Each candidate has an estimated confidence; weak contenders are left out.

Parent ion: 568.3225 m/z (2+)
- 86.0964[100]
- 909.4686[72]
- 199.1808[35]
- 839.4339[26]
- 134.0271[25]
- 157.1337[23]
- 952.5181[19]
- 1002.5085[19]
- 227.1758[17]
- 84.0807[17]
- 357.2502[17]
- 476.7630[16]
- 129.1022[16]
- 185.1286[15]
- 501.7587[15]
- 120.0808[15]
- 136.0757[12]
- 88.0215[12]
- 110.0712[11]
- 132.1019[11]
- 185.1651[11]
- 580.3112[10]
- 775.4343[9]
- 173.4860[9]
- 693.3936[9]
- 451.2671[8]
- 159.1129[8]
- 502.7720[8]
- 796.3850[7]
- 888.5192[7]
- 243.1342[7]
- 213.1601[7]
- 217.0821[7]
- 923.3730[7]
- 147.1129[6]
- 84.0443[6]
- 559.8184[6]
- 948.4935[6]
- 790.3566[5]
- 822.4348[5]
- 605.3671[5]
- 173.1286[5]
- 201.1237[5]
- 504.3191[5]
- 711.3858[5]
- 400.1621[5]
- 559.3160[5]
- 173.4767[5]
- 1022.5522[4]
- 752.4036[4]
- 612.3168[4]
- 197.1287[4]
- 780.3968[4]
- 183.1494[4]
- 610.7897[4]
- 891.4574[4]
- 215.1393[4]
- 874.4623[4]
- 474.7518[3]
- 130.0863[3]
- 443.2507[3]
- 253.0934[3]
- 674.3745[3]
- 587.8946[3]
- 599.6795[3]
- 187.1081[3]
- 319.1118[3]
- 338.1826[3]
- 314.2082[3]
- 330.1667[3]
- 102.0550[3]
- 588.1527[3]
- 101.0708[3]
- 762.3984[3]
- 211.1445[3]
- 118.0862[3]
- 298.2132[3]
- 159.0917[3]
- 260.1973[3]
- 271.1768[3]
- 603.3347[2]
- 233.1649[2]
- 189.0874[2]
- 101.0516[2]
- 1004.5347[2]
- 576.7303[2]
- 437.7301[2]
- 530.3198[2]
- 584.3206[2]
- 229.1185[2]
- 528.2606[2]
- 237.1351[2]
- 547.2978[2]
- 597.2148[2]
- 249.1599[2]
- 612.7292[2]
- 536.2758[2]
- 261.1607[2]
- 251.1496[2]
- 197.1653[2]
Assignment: LISEIEYRL - very strong, 99%
Molecular formula: C52H86N12O16
Monoisotopic mass: 1134.6285 Da
Precursor mass error: +1.7 ppm
Share of listed intensity explained: 40%
Bond coverage: 7 of 8
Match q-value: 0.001
Source protein: Palladin (PALLD, Q8WX93)
Position in protein: 968-976
Species: Homo sapiens
Neutral mass: 1134.630 Da
Peak assignments: [(84.0443, "imm E-H2O"), (86.0964, "imm L/I"), (102.0550, "imm E"), (132.1019, "y1"), (136.0757, "imm Y"), (199.1808, "a2"), (227.1758, "b2"), (271.1768, "y2-NH3"), (314.2082, "b3"), (330.1667, "int. ISE"), (443.2507, "b4"), (451.2671, "y3"), (502.7720, "b8++"), (559.3160, "prec-H2O++"), (559.8184, "prec-H2O++ isotope"), (580.3112, "y4"), (693.3936, "y5"), (822.4348, "y6"), (891.4574, "y7-H2O"), (909.4686, "y7"), (1004.5347, "b8"), (1022.5522, "y8")]

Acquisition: Sample source (organism): Homo sapiens. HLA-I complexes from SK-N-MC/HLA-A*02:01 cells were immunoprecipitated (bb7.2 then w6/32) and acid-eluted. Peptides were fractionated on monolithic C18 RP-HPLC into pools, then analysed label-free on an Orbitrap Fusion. Recorded for this sample: run type: fraction series; strain: SK-N-MC expressing HLA-A*02:01; material: cells; health: Ewing sarcoma; treatment: interferon gamma; dose: 100 IU/mL; time: 24 h; extract: HLA class I peptides (bb7.2 immunoprecipitation); fraction: 4. The peptides went into the measurement without being digested by a protease. Measured on Orbitrap Fusion (HCD).